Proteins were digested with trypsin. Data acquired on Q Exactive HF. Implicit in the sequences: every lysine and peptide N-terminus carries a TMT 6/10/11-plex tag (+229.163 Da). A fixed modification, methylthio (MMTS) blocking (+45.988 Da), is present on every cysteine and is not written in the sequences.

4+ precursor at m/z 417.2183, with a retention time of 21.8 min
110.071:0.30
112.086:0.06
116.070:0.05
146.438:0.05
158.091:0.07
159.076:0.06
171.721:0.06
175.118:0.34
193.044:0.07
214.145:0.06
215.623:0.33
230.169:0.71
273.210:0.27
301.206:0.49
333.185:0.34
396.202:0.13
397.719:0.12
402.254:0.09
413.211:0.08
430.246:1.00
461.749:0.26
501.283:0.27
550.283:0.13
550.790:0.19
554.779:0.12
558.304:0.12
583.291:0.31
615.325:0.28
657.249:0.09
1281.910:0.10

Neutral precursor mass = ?
1664.844 Da. Working: subtract the proton mass 1.00728 from the m/z, then multiply by 4.

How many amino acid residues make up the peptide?
Residues: 14.

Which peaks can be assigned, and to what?
y1 at 175.12, y3 at 333.19, y4++ at 215.62, y7++ at 397.72, y8++ at 461.75, y10++ at 554.78, y11++ at 583.29, b1 at 301.21, b2 at 430.25, b3 at 501.28, b4 at 558.30, b5 at 615.33, b9++ at 550.28, y1-NH3 at 158.09, y4-NH3 at 413.21, a1 at 273.21, a2 at 402.25, int SA at 159.08, H immonium at 110.07, R-NH3 immonium at 112.09, whole tag at 230.17

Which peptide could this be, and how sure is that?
{"AEAGGEQARHPSAR": "secure"}

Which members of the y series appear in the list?
y1, y3, y4, y7, y8, y10 and y11.

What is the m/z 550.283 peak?
The ion b9++ accounts for m/z 550.283: the first 9 residues (AEAGGEQAR), charge 2+.

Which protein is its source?
Eukaryotic translation initiation factor 3 subunit B (Eif3b, Q4G061, Rattus norvegicus), residues 94 to 107.

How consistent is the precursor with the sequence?
The calculated m/z equals 417.2209; accordingly, the error equals -6.3 ppm.